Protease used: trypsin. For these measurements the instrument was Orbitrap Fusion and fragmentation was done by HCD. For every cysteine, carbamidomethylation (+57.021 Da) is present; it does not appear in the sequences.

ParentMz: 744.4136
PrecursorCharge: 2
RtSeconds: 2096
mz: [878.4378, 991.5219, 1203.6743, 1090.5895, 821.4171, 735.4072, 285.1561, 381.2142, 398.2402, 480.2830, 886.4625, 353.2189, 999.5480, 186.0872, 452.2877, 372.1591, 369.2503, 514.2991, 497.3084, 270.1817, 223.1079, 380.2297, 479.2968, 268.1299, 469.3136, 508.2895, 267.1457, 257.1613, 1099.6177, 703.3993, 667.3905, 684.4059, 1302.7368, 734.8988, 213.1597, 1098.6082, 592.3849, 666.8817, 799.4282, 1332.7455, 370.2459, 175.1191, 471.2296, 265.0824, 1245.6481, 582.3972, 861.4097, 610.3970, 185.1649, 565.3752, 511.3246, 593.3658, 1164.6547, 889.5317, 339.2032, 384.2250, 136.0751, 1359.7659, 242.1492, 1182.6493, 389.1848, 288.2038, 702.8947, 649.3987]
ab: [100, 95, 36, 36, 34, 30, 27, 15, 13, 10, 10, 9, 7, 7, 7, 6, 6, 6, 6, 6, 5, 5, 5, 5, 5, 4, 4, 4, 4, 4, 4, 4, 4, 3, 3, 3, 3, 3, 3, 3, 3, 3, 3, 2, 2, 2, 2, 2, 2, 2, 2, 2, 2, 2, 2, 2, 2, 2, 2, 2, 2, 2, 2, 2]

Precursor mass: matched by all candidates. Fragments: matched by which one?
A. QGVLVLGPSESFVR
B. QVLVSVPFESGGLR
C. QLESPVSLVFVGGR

QGVLVLGPSESFVR, listed as A. Tally of matched b and y ions: 14 for A, 4 for B and 3 for C.

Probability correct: 99%
Peak annotations: 175.1191 -> y1 | 185.1649 -> int VL-CO | 186.0872 -> b2 | 213.1597 -> int VL | 257.1613 -> a3 | 267.1457 -> b3-H2O | 268.1299 -> b3-NH3 | 270.1817 -> int GVL | 285.1561 -> b3 | 369.2503 -> int GVLV | 370.2459 -> a4 | 380.2297 -> b4-H2O | 381.2142 -> b4-NH3 | 398.2402 -> b4 | 469.3136 -> a5 | 479.2968 -> b5-H2O | 480.2830 -> b5-NH3 | 497.3084 -> b5 | 508.2895 -> y4 | 582.3972 -> a6 | 592.3849 -> b6-H2O | 593.3658 -> b6-NH3 | 610.3970 -> b6 | 649.3987 -> b7-H2O | 735.4072 -> parent-H2O 2+ | 821.4171 -> y7 | 861.4097 -> y8-NH3 | 878.4378 -> y8 | 991.5219 -> y9 | 1090.5895 -> y10 | 1203.6743 -> y11 | 1302.7368 -> y12 | 1359.7659 -> y13
Probably co-isolated: QLM[Oxidation]VLSDAVPELR [z=2] - 242.1492 -> b2 | 288.2038 -> y2 | 389.1848 -> b3 | 514.2991 -> y4 | 684.4059 -> y6 | 799.4282 -> y7 | 886.4625 -> y8 | 999.5480 -> y9 | 1245.6481 -> y11